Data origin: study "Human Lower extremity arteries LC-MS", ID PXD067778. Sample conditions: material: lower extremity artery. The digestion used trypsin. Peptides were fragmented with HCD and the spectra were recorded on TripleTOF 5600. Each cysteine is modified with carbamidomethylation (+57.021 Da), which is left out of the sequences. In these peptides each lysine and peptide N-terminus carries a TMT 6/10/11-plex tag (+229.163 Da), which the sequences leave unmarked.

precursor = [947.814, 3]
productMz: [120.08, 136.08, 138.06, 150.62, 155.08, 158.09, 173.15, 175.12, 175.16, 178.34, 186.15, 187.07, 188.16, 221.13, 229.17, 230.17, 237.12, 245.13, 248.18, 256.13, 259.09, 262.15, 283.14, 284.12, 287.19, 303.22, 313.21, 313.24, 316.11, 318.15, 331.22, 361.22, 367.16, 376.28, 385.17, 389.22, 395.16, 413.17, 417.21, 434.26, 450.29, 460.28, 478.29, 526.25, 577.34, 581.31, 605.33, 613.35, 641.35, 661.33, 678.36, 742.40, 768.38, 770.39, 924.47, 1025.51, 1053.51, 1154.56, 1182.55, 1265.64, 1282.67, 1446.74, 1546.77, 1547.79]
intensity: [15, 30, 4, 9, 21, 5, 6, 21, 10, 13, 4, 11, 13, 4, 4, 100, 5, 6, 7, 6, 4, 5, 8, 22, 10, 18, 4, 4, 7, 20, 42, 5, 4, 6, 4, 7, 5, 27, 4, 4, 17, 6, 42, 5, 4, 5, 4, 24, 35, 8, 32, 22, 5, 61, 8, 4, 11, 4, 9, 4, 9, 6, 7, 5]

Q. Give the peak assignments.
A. 120.08 (F immonium), 136.08 (Y immonium), 155.08 (int(PG)), 158.09 (y1-NH3+), 175.12 (y1+), 187.07 (int(GE)), 230.17 (cleaved tag), 245.13 (y2-NH3+), 259.09 (int(EE)), 262.15 (y2+), 284.12 (int(EPG)), 303.22 (a1+), 316.11 (int(GEE)), 318.15 (int(PGY)), 331.22 (b1+), 361.22 (y3+), 413.17 (int(EPGE)), 417.21 (int(PGYV)), 450.29 (a2+), 460.28 (b2-H2O+), 478.29 (b2+), 526.25 (int(PGEEI)), 581.31 (y5+), 605.33 (int(SCK)), 613.35 (a3+), 641.35 (b3+), 661.33 (y6-NH3+), 678.36 (y6+), 742.40 (a4+), 770.39 (b4+), 924.47 (b6+), 1025.51 (a7+), 1053.51 (b7+), 1154.56 (a8+), 1182.55 (b8+), 1265.64 (y9-NH3+), 1282.67 (y9+)

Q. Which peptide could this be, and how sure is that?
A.
* TFYEPGEEITYSCKPGYVSR	confident, 99%

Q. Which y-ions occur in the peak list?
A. y1, y2, y3, y5, y6 and y9.